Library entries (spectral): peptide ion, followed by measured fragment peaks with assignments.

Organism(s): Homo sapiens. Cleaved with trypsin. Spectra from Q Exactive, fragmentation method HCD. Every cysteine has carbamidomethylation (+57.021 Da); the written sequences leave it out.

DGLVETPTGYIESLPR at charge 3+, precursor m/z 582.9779
133.044	8	?
136.077	19	Y immonium
145.099	100	?
173.094	57	?
173.130	9	?
175.072	6	?
175.123	9	y1
201.126	12	?
217.082	12	?
229.120	7	?
243.135	7	?
255.149	5	y2-NH3
258.147	6	a3
260.130	5	?
270.149	10	?
272.175	26	y2
286.142	16	b3
312.158	5	?
329.151	9	?
330.169	21	?
399.195	5	?
400.278	12	?
468.224	6	?
472.296	19	y4
529.319	12	?
530.308	8	?
535.326	5	?
535.828	10	?
566.810	6	y10++
581.305	5	?
600.342	11	?
601.338	30	y5
617.333	6	y11++
642.404	8	?
643.378	19	?
643.871	34	?
690.364	5	?
700.411	15	?
700.904	8	?
714.431	12	y6
715.416	6	?
729.435	14	?
743.929	10	?
744.421	6	?
769.427	5	?
778.421	6	?
787.444	39	?
822.950	7	?
826.456	8	?
827.448	6	?
843.482	36	?
844.481	42	?
934.485	9	?
956.565	18	?
957.561	33	?
1035.563	6	y9
1069.646	10	?
1070.651	19	?
1071.637	7	?
1132.584	7	?
1199.675	10	?
1285.725	6	?
1286.742	19	?
1287.700	8	?
Conf.: 0.99

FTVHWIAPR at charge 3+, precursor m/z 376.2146
80.423	3	?
84.046	4	?
84.082	10	?
86.098	40	L/I immonium
87.057	4	?
100.462	3	?
102.057	3	?
110.073	22	H immonium
120.082	100	F immonium
120.102	5	?
129.104	9	?
130.087	5	?
136.077	5	?
147.115	11	?
159.094	5	W immonium
166.063	3	?
170.062	3	?
173.131	7	internal TV-CO
175.121	9	y1
176.110	10	?
187.145	3	?
201.125	7	internal TV
211.148	3	?
211.838	9	?
221.132	6	a2
231.113	3	b2-H2O
235.111	7	?
237.138	8	internal VH
249.128	5	b2
263.146	4	?
272.178	7	y2
321.781	3	?
323.021	6	?
324.152	5	internal HW
338.188	7	internal TVH
343.214	10	y3
358.072	8	?
358.209	8	?
359.194	6	?
390.224	27	y6++
456.302	15	y4
457.293	5	?
474.296	4	?
490.284	4	y8++
642.378	25	y5
779.426	6	y6
Conf.: 0.99

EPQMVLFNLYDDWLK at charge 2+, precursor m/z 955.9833
136.077	4	Y immonium
147.103	65	?
149.083	21	?
159.094	5	W immonium
181.100	2	?
185.121	8	?
187.098	6	?
191.085	3	?
199.111	3	a2
203.130	15	?
205.109	7	?
209.096	4	b2-H2O
221.141	7	?
223.120	6	?
226.120	8	internal PQ
260.110	4	internal QM
260.203	4	y2
277.166	4	?
279.146	2	?
325.193	3	?
337.154	100	b3-H2O
355.164	5	b3
357.162	6	internal PQM
359.176	4	?
375.190	4	?
392.197	29	?
440.196	5	?
446.282	9	y3
456.231	4	internal PQMV
468.196	28	b4-H2O
486.206	6	b4
539.271	11	?
557.291	3	?
561.311	9	y4
567.267	23	b5-H2O
585.282	6	b5
676.340	9	y5
680.347	5	b6-H2O
698.380	3	?
838.502	3	?
839.409	14	y6
881.431	3	?
952.494	9	y7
1049.500	4	y8-NH3
1050.476	3	?
1054.552	3	b9-H2O
1066.532	21	y8
1067.517	11	?
1068.541	3	?
1205.588	3	?
1213.609	35	y9
1214.589	18	?
1215.616	3	?
1255.755	2	?
1276.648	5	?
1309.680	3	y10-NH3
1326.688	45	y10
1328.675	6	?
1350.740	4	?
1351.721	11	?
1352.775	4	?
1425.778	17	y11
1426.646	11	?
1556.791	8	y12
Conf.: 0.99